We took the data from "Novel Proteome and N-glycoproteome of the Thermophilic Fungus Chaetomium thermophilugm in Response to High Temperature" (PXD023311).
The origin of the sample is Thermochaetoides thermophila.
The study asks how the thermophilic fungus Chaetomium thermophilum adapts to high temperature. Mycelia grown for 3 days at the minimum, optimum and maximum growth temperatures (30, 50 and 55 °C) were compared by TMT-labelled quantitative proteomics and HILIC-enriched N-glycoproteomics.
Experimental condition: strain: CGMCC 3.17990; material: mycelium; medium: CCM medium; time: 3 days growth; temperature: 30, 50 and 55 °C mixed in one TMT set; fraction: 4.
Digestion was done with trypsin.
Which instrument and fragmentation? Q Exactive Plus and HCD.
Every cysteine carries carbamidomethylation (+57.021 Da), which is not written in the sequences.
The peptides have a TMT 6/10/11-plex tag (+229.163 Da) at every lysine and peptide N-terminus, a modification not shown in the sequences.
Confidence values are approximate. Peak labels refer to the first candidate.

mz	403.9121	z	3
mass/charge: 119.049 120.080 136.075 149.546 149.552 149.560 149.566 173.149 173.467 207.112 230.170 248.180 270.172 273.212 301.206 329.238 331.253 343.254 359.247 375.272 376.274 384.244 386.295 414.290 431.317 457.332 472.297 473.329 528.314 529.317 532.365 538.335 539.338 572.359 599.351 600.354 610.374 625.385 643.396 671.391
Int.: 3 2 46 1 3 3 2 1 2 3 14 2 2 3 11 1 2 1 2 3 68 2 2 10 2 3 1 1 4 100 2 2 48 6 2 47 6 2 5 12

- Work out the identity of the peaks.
  - 376.274: y1 +K
- 539.338: y2 +Y
- 270.172: y2^2
- 610.374: y3 +A
- 301.206: b1 +A
- 414.290: b2 +L
- 529.317: b3 +D
- 600.354: b4 +A
- 671.391: b5 +A
- 359.247: y1-NH3
- 273.212: a1
- 386.295: a2
- 572.359: a4
- 643.396: a5
- 136.075: immonium Y
- 230.170: whole tag

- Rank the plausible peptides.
  - ALDAAYK (almost certain, 99%)

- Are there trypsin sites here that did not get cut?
  Missed sites: 0.

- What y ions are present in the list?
  y1, y2 and y3.

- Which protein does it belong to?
  Hydroxymethylglutaryl-CoA synthase (CTHT_0043740, G0S8X1, Chaetomium thermophilum), residues 242 to 248.

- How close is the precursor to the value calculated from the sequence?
  Theoretical m/z 403.9130; mass error -2.1 ppm.